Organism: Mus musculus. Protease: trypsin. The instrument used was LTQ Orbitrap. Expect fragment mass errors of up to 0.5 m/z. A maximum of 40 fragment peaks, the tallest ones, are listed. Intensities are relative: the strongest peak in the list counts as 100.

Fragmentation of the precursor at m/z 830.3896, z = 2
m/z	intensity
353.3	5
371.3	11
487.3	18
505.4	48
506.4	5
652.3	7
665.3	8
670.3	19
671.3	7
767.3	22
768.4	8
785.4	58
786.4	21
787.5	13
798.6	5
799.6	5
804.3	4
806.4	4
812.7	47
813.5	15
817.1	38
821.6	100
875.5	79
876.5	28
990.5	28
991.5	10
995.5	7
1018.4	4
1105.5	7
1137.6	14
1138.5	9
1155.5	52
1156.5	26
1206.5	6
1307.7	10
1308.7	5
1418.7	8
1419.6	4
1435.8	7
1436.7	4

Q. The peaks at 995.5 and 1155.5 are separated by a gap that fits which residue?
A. The observed gap, 160.0, agrees with the residue mass of cysteine (C) with carbamidomethylation, 160.0.

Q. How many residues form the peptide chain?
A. Residues: 15.

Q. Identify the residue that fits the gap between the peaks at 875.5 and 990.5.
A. The gap amounts to 115.0; the matching residue is aspartate (D) at residue mass 115.0.

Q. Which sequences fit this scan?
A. HSQTTDDPLC(+57.02)PPGTK(+6.02) 99%

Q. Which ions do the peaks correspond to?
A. 353.3 = b3; 487.3 = y5-H2O; 505.4 = y5; 506.4 = y5 isotope; 652.3 = b6-H2O; 665.3 = y6; 670.3 = b6; 671.3 = b6 isotope; 767.3 = b7-H2O; 768.4 = b7-H2O isotope; 785.4 = b7; 786.4 = b7 isotope; 821.6 = prec-H2O++; 875.5 = y8; 876.5 = y8 isotope; 990.5 = y9; 991.5 = y9 isotope; 995.5 = b9; 1105.5 = y10; 1137.6 = b10-H2O; 1155.5 = b10; 1156.5 = b10 isotope; 1206.5 = y11; 1307.7 = y12; 1308.7 = y12 isotope; 1418.7 = y13-NH3; 1419.6 = y13-NH3 isotope; 1435.8 = y13; 1436.7 = y13 isotope

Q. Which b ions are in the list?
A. b3, b6, b7, b9 and b10.

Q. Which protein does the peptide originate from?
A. Collagen alpha-1(IV) chain (Col4a1, P02463), residues 1451 to 1465.